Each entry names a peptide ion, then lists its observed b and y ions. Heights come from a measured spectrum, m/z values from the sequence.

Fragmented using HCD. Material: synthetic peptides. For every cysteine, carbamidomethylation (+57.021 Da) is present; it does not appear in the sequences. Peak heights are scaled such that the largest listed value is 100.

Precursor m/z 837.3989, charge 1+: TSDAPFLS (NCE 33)
189.087:13 b2
219.134:20 y2
304.114:75 b3
366.202:10 y3
375.151:34 b4
463.255:100 y4
472.204:28 b5
534.292:5 y5
619.272:10 b6
732.356:7 b7

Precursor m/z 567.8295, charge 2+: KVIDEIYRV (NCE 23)
228.171:18 b2
274.187:3 y2
340.192:2 y5^2
341.255:10 b3
437.251:7 y3
454.248:2 y7^2
456.282:16 b4
509.290:12 b8^2
550.335:8 y4
585.324:3 b5
679.377:24 y5
698.408:6 b6
794.404:31 y6
861.472:4 b7
907.488:100 y7
1006.557:53 y8

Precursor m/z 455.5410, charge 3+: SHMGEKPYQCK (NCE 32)
147.113:13 y1
225.098:100 b2
307.143:41 y2
348.163:36 y5^2
356.139:22 b3
384.179:1 b7^2
412.210:8 y6^2
413.160:8 b4
435.202:11 y3
465.711:1 b8^2
505.242:14 y8^2
542.203:13 b5
570.762:29 y9^2
598.265:26 y4
639.292:2 y10^2
670.298:3 b6
695.318:58 y5
823.413:4 y6
1009.477:5 y8

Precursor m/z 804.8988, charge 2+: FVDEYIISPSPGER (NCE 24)
175.119:2 y1
247.144:9 b2
362.171:9 b3
458.236:8 y4
491.214:13 b4
545.268:3 y5
642.321:62 y6
654.277:23 b5
729.353:100 y7
767.361:34 b6
842.437:86 y8
880.445:15 b7
955.521:41 y9
967.477:8 b8
1118.584:17 y10
1247.627:3 y11
1362.654:10 y12

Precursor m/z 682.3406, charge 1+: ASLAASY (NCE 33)
159.076:25 b2
182.081:23 y1
269.113:34 y2
272.160:100 b3
340.150:6 y3
343.198:68 b4
411.187:4 y4
414.235:15 b5
501.267:3 b6

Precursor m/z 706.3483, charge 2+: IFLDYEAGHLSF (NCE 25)
166.086:26 y1
253.118:13 y2
261.160:97 b2
374.244:12 b3
489.271:15 b4
503.261:5 y4
523.751:5 b9^2
560.283:13 y5
576.272:9 y10^2
580.293:6 b10^2
623.809:14 b11^2
631.320:22 y6
649.806:7 y11^2
652.334:4 b5
760.362:22 y7
781.377:3 b6
852.414:4 b7
923.426:32 y8
1038.453:62 y9
1046.494:8 b9
1151.537:100 y10
1159.578:8 b10
1246.610:4 b11
1298.605:19 y11

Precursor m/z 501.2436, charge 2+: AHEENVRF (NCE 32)
166.086:1 y1
209.103:68 b2
322.187:3 y2
338.146:11 b3
418.704:3 b7^2
421.256:2 y3
465.725:69 y7^2
467.188:2 b4
535.299:10 y4
581.231:2 b5
664.341:30 y5
793.384:100 y6
930.443:2 y7

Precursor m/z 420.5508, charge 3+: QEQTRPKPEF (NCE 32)
166.086:100 y1
258.108:10 b2
295.129:7 y2
387.219:12 y6^2
392.182:69 y3
437.743:35 y7^2
483.262:10 b8^2
501.772:24 y8^2
520.277:6 y4
547.783:13 b9^2
566.293:14 y9^2
617.329:11 y5
740.369:27 b6
874.478:5 y7

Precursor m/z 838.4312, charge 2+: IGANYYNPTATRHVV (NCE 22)
354.214:8 y3
356.193:6 b4
519.256:13 b5
611.362:10 y5
717.860:12 y12^2
730.357:36 b13^2
753.378:13 y13^2
779.892:100 b14^2
781.889:8 y14^2
796.362:15 b7
880.500:64 y8
994.543:34 y9
1065.500:6 b10
1157.606:29 y10
1320.670:7 y11

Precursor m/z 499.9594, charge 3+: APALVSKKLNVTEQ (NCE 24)
147.076:100 y1
169.097:37 b2
240.134:19 b3
276.119:9 y2
353.218:20 b4
377.167:6 y3
452.287:18 b5
454.800:2 b9^2
511.821:4 b10^2
523.796:2 y9^2
539.319:3 b6
561.356:11 b11^2
573.330:8 y10^2
611.880:22 b12^2
629.872:10 y11^2
665.390:57 y12^2
676.401:95 b13^2
713.917:27 y13^2

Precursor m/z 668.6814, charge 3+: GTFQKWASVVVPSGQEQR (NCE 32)
175.119:3 y1
303.178:6 y2
401.196:46 y7^2
432.220:1 y3
434.203:2 b4
450.730:5 y8^2
453.727:2 b8^2
503.261:4 b9^2
552.795:1 b10^2
562.298:2 b5
617.300:8 y5
704.332:15 y6
748.378:3 b6
801.385:100 y7
819.415:4 b7
900.453:9 y8
906.447:6 b8
999.522:3 y9
1005.515:14 b9
1104.584:8 b10
1203.652:2 b11

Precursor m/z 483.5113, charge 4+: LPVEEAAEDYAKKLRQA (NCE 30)
211.144:7 b2
218.114:1 y2
308.200:1 y5^2
310.213:4 b3
326.535:2 y8^3
364.877:3 y9^3
372.248:5 y6^2
374.215:6 y3
407.767:13 y7^2
407.891:2 y10^3
431.570:10 y11^3
439.255:17 b4
487.299:12 y4
489.298:35 y8^2
498.263:2 y13^3
546.812:66 y9^2
568.298:36 b5
574.300:1 y15^3
606.651:26 y16^3
611.333:100 y10^2
615.394:18 y5
639.335:29 b6
646.852:67 y11^2
682.370:20 y12^2
710.372:6 b7
743.489:9 y6
746.891:11 y13^2
811.413:19 y14^2
814.526:5 y7
860.947:5 y15^2
977.589:2 y8